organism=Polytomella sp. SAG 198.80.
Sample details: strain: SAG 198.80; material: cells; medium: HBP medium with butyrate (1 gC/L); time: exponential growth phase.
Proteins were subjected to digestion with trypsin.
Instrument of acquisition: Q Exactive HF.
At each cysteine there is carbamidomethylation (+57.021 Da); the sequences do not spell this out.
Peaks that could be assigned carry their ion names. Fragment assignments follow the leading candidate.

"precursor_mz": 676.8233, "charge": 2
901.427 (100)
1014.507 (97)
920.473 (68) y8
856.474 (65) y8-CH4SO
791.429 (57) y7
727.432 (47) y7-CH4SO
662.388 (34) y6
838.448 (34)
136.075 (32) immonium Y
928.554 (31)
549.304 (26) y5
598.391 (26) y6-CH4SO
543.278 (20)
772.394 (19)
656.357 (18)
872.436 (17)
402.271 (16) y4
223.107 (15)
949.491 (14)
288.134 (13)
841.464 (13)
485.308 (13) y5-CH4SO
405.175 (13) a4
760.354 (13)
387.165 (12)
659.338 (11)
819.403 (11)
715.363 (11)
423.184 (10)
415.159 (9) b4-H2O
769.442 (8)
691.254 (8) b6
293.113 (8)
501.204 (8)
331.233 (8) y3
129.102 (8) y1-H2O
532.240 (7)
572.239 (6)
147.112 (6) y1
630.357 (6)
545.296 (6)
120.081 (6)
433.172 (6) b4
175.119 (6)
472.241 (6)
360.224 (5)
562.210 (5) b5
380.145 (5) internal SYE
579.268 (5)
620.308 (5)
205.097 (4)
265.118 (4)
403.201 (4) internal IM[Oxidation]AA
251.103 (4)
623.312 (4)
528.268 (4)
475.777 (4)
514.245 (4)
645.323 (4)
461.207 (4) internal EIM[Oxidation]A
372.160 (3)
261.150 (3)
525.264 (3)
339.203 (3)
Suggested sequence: [Gln->pyro-Glu]-QASYEEIM[Oxidation]AALK [99%]
Explained intensity: 44%
Measured neutral mass: 1351.632 Da
Stretches of unproven order: Q1-Y4, A10-L11